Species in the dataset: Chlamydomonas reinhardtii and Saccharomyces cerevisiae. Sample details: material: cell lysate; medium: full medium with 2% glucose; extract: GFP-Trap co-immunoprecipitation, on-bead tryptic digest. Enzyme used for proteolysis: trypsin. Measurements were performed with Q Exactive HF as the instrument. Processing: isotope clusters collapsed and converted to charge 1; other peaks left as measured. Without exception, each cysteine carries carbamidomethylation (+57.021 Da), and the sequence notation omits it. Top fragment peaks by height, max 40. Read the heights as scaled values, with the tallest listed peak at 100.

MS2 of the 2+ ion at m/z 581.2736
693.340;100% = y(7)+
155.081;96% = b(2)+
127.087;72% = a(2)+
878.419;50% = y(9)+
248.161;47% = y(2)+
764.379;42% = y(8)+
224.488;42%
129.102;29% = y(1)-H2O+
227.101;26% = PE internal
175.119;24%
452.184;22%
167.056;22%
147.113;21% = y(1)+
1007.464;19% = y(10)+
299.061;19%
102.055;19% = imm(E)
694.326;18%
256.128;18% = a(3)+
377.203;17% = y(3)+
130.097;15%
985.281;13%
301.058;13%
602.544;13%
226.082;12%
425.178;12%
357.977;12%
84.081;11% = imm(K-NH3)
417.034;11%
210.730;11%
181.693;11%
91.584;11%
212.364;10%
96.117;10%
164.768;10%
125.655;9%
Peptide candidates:
1. GPENAGSTAETK (99%)
Modified residues: none
Elemental formula: C46H76N14O21
Mass error: +1.5 ppm
Backbone bonds with an ion: 7 of 11
Protein match: ADP-ribosylation factor guanine nucleotide-exchange factor SEC7 (SEC7, P11075)
Protein positions: 53-64
Organism: Saccharomyces cerevisiae
Order taken from the database: G1-P2, G6-A9